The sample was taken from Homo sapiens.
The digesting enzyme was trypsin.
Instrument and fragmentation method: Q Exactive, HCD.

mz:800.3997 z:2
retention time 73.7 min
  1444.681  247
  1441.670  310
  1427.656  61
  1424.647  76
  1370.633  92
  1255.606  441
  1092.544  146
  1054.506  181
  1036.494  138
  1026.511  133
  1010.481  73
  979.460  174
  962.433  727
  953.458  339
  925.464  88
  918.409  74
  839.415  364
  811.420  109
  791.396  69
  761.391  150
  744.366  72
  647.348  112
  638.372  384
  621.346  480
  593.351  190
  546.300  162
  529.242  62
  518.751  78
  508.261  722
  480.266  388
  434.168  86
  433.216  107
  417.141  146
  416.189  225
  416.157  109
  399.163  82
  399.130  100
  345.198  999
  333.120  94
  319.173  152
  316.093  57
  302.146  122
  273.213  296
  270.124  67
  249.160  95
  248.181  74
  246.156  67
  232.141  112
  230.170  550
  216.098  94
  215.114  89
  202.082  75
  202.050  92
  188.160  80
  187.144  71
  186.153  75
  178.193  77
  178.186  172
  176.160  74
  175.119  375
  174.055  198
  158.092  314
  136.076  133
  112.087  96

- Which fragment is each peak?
  y1 (175.119) | y2 (232.141) | y3 (319.173) | y4 (433.216) | y5 (546.300) | y6 (647.348) | y7 (761.391) | y8 (979.460) | y9 (1092.544) | y10 (1255.606) | b1 (345.198) | b2 (508.261) | b3 (621.346) | b4 (839.415) | b5 (953.458) | b6 (1054.506) | y1-NH3 (158.092) | y2-NH3 (215.114) | y3-NH3 (302.146) | y4-NH3 (416.189) | y7-NH3 (744.366) | y8-NH3 (962.433) | b6-H2O (1036.494) | a2 (480.266) | a3 (593.351) | a4 (811.420) | a5 (925.464) | a6 (1026.511) | prec-H2O++ (791.396) | int. NS (202.082) | int. NT (216.098) | int. W(diox)N (333.120) | int. W(diox)NT-H2O (416.157) | int. W(diox)NT (434.168) | imm(R-NH3) (112.087) | imm(Y) (136.076) | whole tag (230.170)

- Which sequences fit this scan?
  (tmt)-DYIW(diox)NTLNSGR
Est. probability: 90%

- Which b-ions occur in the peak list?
  b1, b2, b3, b4, b5 and b6.

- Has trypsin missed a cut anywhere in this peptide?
  None present.

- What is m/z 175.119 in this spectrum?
  At m/z 175.119: y1, corresponding to the last residue (R), charge 1+.